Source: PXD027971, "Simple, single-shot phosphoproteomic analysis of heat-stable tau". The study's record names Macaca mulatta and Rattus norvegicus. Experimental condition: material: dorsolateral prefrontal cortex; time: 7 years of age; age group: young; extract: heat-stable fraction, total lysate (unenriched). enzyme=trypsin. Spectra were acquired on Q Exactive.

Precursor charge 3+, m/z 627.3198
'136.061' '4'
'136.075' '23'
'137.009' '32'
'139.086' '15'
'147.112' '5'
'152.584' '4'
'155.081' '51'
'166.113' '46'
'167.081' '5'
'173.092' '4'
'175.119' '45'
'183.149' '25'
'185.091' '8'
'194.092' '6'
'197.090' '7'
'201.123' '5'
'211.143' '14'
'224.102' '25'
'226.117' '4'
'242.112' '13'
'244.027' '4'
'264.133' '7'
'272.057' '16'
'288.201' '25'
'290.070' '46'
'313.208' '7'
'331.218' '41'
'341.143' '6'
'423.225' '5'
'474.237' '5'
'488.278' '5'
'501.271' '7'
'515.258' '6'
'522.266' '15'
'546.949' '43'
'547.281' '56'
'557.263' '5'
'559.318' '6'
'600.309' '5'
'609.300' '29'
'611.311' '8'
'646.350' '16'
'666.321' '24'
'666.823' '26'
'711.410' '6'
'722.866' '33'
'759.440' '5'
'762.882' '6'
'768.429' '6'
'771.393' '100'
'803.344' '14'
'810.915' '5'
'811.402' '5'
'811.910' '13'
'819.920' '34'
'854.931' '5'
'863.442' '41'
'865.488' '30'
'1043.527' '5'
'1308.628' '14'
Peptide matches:
1) GPSPPLNGNILSCSPDRR 0.90
Formula: C78H130N26O26S
Calculated monoisotopic mass: 1878.9370 Da
Explained intensity: 66%
Measured neutral mass: 1878.938 Da
Labelled peaks:
b(2)+	155.081
y(2)++	166.113
internal PS-H2O	167.081
y(1)+	175.119
internal PL-CO	183.149
internal PS	185.091
internal LS	201.123
internal PL	211.143
b(3)-H2O+	224.102
b(3)+	242.112
y(2)-H2O+	313.208
y(2)+	331.218
y(9)-NH3++	515.258
y(15)+++	546.949
y(15)+++ isotope	547.281
y(11)++	609.300
y(12)++	666.321
y(12)++ isotope	666.823
y(13)++	722.866
y(14)-NH3++	762.882
y(14)++	771.393
y(7)-NH3+	803.344
y(15)-H2O++	810.915
y(15)-NH3++	811.402
y(15)++	819.920
y(16)++	863.442